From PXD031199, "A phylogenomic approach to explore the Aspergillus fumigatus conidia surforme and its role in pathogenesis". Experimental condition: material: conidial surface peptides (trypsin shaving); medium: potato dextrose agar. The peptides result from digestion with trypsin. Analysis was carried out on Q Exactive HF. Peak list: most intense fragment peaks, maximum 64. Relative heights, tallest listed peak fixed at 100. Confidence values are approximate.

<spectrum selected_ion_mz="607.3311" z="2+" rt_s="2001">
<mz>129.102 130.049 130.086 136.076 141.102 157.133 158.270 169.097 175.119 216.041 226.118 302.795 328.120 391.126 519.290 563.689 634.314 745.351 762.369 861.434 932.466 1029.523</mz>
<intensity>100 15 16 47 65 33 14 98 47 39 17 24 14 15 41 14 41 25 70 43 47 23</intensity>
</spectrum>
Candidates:
1) AIPAVQDTTAAR [99%]
Modifications: none
Formula: C51H88N16O18
Calculated mass: 1212.6463 Da
Explained intensity: 63%
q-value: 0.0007
Precursor neutral mass: 1212.648 Da
Labelled peaks: {"internal PA": 169.10, "y7": 762.37, "internal PA-CO": 141.10, "y9": 932.47, "y1": 175.12, "y8": 861.43, "y5": 519.29, "y6": 634.31, "a2": 157.13, "y7-NH3": 745.35, "y10": 1029.52}